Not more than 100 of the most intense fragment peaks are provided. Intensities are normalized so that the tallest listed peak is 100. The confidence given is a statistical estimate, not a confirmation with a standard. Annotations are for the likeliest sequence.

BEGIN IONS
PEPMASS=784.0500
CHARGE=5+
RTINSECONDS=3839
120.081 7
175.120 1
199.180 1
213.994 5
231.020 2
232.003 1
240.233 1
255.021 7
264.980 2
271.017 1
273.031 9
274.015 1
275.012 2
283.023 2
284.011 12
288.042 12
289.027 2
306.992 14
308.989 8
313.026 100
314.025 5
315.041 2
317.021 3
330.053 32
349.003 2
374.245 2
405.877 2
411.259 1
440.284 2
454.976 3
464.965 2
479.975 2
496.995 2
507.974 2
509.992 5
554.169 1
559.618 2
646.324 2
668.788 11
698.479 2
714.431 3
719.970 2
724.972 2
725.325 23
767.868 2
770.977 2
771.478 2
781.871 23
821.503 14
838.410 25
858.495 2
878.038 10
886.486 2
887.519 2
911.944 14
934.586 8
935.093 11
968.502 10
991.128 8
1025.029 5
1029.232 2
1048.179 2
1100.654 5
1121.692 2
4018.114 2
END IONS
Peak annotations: y(1) = 175.120, y(11)^2 = 714.431, y(12)^2 = 770.977, y(13)^2 = 821.503, y(14)^2 = 878.038, y(15)^2 = 934.586, y(16)^2 = 991.128, b(12)^2 = 668.788, b(13)^2 = 725.325, b(14)^2 = 781.871, b(15)^2 = 838.410, b(16)^2 = 911.944, b(18)^2 = 1025.029, int(LIF) = 374.245, immonium F = 120.081, y(12)^2 isotope = 771.478, y(15)^2 isotope = 935.093
Putative peptide: [Gln->pyro-Glu]-QAEESHRQDSANLLIFILLLTLTILTIWLFKHR
Conf.: probable, 90%
PTMs: cyclisation to pyroglutamate on the N-terminus
Calculated monoisotopic mass: 3915.1775 Da
Precursor mass error: +9.2 ppm
Species: Homo sapiens

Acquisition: Species: Homo sapiens. Enzyme: trypsin. Fragmentation: HCD.